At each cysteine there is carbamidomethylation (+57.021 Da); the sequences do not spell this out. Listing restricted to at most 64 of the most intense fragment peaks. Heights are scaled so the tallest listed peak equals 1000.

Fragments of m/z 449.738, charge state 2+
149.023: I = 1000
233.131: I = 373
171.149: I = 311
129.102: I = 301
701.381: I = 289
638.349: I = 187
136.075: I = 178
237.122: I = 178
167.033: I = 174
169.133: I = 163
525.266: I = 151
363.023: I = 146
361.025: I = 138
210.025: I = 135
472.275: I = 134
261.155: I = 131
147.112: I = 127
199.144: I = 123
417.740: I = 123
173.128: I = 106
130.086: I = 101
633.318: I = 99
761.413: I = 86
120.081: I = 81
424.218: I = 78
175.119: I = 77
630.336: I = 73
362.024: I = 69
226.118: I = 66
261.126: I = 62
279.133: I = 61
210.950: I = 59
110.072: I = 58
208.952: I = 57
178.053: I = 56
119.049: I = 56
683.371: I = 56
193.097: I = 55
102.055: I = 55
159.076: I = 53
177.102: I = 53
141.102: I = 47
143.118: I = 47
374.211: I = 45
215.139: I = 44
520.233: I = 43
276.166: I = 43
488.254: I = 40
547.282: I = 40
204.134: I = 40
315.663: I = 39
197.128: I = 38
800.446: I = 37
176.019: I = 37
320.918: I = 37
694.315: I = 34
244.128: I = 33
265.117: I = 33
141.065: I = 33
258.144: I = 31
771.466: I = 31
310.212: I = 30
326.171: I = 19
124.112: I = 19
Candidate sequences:
1. M[Oxidation]IITYNK [secure, 99%]
PTMs: oxidation on M1
Calculated monoisotopic mass: 897.4630 Da
Explained intensity: 29%
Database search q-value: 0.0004
Neutral mass: 897.461 Da
Order not fixed by the main ion series: M1-I2
Peak identities:
ion	m/z
y1-H2O	129.102
y1-NH3	130.086
immonium Y	136.075
y1	147.112
b2-CH4SO	197.128
a2	233.131
y2-NH3	244.128
b2	261.126
y2	261.155
b3-CH4SO	310.212
b3	374.211
prec-CH4SO++	417.740
y3	424.218
y4	525.266
y5	638.349

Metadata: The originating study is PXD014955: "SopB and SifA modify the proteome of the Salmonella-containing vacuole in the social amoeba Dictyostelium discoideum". Organisms in this study: Dictyostelium discoideum and Salmonella enterica subsp. enterica serovar Typhimurium str. 14028S. Experimental condition: fraction: gel slice 3. Proteins were digested with trypsin. Setup: Q Exactive, HCD.